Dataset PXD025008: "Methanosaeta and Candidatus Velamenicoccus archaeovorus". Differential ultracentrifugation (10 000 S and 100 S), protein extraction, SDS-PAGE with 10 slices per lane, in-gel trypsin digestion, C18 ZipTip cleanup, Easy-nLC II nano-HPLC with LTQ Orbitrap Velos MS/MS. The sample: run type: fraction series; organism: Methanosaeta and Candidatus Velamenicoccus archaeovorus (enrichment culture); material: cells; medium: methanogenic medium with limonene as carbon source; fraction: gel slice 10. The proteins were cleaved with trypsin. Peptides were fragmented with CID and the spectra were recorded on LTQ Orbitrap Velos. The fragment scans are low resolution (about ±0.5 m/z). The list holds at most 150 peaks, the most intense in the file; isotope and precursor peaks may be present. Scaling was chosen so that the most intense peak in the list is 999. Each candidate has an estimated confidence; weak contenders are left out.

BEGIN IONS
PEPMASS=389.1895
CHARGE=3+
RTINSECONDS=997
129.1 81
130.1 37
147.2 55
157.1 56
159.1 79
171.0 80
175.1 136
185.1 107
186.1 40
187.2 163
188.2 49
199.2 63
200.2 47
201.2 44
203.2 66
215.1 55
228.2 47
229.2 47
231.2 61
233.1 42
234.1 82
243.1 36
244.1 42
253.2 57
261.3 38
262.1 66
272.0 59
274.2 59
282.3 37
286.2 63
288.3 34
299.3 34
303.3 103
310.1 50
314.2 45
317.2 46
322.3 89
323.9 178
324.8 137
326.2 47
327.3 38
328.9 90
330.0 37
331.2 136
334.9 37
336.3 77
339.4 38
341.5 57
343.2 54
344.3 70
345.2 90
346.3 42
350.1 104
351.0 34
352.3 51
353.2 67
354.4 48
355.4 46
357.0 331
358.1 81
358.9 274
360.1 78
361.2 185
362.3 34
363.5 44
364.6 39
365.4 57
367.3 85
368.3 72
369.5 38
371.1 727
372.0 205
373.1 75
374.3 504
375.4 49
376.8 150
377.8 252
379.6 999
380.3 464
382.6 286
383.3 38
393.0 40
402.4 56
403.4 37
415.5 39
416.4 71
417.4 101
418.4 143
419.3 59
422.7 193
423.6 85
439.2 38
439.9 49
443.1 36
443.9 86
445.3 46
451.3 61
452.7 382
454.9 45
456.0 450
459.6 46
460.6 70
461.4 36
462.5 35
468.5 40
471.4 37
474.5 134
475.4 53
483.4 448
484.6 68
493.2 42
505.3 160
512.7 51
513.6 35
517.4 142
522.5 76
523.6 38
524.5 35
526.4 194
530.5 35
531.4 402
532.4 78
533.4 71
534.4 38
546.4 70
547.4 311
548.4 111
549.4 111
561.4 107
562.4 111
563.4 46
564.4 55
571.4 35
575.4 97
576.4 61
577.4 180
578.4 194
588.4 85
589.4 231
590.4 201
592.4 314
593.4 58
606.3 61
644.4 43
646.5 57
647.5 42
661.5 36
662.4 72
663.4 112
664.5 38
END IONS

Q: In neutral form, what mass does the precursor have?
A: It comes to 1164.547 Da, via (m/z − 1.00728) × 3.

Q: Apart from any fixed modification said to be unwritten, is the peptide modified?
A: Nope.

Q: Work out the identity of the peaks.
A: 175.1: y1 +R | 303.3: y2 +Q | 374.3: y3 +A | 505.3: y4 +M | 452.7: y7++ +RNE | 526.4: y8++ +F | 262.1: b2 +NF | 331.2: b5++ +RNE | 234.1: a2 | 375.4: y3 M+1

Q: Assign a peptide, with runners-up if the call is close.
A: NFRNEMAQR
How sure: confident

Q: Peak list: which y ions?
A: y1, y2, y3, y4, y7 and y8.